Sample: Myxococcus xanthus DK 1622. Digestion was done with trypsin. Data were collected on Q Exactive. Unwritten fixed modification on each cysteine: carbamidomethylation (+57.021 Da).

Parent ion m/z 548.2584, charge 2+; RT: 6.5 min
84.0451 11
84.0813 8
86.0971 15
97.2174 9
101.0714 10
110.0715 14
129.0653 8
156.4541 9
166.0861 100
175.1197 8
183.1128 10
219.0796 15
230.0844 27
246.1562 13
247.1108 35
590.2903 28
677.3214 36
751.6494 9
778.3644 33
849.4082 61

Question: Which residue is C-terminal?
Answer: Arginine (R).

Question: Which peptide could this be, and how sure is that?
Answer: VM(+15.99)ATSGASEAR (confidence 99%)

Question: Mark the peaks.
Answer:
84.05  Imm-E-H2O
101.07  int GA-CO
129.07  int GA
175.12  y1+
183.11  b2-CH4SO+
219.08  int M(+15.99)A
246.16  y2+
247.11  b2+
590.29  y6+
677.32  y7+
778.36  y8+
849.41  y9+